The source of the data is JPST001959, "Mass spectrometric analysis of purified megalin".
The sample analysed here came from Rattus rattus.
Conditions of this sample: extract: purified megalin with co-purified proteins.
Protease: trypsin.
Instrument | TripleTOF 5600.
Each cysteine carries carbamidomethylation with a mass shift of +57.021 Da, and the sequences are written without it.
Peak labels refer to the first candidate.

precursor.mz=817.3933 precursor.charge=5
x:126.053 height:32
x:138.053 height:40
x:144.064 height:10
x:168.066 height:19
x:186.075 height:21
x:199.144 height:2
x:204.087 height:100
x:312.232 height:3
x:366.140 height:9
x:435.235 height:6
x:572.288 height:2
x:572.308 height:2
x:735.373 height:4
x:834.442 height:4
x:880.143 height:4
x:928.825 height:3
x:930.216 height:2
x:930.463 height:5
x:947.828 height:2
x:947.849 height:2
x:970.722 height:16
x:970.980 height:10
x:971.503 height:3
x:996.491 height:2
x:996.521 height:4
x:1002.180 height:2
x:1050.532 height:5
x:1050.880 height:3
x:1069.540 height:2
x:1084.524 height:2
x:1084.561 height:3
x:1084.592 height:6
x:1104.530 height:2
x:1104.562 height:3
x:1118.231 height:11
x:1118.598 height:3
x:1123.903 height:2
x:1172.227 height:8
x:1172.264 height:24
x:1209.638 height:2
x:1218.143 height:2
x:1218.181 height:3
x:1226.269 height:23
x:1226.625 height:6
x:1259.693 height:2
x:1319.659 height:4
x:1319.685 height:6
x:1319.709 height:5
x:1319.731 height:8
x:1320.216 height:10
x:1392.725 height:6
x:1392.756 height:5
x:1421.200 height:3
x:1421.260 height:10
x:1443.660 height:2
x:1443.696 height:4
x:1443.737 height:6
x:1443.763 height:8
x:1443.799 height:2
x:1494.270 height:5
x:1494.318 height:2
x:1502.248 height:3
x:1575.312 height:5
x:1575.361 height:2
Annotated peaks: y3 +PYR 435.235; y4 +H 572.288; y6 +VY 834.442; y7 +H 971.503; y8 +I 1084.561; y11 +PFD 1443.737; b2 +VV 199.144; b3 +L 312.232; HexNAc fragment 138.053; HexNAc fragment 144.064; HexNAc-2H2O 168.066; HexNAc-H2O 186.075; HexNAc 204.087; HexHexNAc 366.140; Y1+++ 880.143; Y1+Fuc+++ 928.825; Y2+++ 947.828; Y2+Fuc+++ 996.521; Y0++ 1218.143; Y1++ 1319.685; Y1+Fuc++ 1392.725; Y2++ 1421.260; Y2+Fuc++ 1494.270; Y3++ 1502.248
Leading candidate: VVLVN(+1647.61)TTHKPFDIHVYHPYR (confidence 90%)
Formula: C179H276N36O72
Calculated mass: 4081.9042 Da
Mass error: +6.3 ppm
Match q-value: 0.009
Neutral mass: 4081.930 Da
Residues the ladder does not order: V4-K9, P10-D12, V15-Y16, P18-R20